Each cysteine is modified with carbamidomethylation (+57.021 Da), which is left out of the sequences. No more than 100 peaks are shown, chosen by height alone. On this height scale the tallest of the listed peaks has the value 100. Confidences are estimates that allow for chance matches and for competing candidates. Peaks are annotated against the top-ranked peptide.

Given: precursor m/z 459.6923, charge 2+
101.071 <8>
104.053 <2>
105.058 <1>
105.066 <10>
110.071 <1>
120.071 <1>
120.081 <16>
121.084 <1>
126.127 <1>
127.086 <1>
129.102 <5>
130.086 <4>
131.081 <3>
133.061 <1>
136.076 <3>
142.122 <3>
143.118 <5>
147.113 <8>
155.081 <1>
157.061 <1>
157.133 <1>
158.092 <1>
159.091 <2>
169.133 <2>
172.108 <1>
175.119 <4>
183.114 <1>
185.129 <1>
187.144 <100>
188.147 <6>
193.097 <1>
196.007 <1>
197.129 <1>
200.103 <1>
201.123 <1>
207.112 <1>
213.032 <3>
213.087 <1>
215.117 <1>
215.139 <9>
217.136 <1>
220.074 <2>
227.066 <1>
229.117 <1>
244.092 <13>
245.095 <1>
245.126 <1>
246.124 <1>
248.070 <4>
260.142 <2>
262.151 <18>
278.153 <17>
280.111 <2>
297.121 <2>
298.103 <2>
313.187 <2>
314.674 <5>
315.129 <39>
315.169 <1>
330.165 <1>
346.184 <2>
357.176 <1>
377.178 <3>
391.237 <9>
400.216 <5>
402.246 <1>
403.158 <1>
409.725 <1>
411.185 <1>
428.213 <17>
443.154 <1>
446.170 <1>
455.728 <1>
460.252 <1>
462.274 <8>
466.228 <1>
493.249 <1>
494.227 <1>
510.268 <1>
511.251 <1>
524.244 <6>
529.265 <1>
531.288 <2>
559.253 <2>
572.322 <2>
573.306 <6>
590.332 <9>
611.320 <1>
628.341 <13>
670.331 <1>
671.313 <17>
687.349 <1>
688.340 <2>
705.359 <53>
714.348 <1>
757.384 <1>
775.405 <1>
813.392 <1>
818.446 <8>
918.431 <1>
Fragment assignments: y1 +R at 175.119; y2 +S at 262.151; y3 +D at 377.178; y4 +F at 524.244; y5 +F at 671.313; b2 +SC at 248.070; y1-17 at 158.092; y2-17 at 245.126; a2 at 220.074; imm(F) at 120.081; imm(F) M+1 at 121.084
Proposed peptide: SCFFDSR 0.99
Modifications: only the fixed ones | Molecular formula: C39H55N11O13S | Calculated monoisotopic mass: 917.3702 Da | Matched intensity: 15% | Bonds covered: 5 of 6 | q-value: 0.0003

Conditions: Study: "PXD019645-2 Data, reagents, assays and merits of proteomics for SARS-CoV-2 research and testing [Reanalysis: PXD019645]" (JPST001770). Enzymatic digestion was performed using trypsin. Instrument used: Orbitrap Fusion Lumos.